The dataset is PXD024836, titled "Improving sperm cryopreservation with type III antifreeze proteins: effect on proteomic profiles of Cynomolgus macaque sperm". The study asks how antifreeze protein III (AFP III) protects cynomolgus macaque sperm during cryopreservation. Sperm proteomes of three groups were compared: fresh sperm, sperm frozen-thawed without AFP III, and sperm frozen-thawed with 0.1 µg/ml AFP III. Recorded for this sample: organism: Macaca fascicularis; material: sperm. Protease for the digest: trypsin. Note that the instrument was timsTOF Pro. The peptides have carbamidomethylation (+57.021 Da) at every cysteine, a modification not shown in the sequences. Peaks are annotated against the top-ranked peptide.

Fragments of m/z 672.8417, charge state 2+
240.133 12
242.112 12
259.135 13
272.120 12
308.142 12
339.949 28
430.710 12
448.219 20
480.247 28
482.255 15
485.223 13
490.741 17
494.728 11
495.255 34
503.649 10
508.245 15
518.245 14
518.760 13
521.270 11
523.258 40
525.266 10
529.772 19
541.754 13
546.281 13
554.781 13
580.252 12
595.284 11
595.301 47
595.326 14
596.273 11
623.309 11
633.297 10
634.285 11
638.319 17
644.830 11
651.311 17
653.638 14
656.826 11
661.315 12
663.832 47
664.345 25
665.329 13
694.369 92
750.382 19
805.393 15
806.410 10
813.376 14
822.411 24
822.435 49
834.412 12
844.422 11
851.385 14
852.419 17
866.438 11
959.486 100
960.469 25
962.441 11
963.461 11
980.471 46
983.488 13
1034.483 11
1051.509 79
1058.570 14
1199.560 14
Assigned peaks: {"595.301": "y5", "694.369": "y6 +V", "822.435": "y7 +Q", "959.486": "y8 +H", "480.247": "y8^2", "529.772": "y9^2 +V", "523.258": "b6", "651.311": "b7 +Q", "750.382": "b8 +V", "980.471": "b10 +TE", "490.741": "b10^2", "1051.509": "b11 +A", "805.393": "y7-17", "521.270": "y9-17^2", "633.297": "b7-18", "634.285": "b7-17", "834.412": "b9-17", "1034.483": "b11-17", "663.832": "parent-18^2"}
Putative IDs:
* GGATVHQVTEAFK (99%)
Formula: C59H93N17O19 | Calculated mass: 1343.6834 Da | Mass error: -10.8 ppm | Explained intensity: 51% | Cleavages seen: 7 of 12 | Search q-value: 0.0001 | Order taken from the database: G1-T4, T9-E10, F12-K13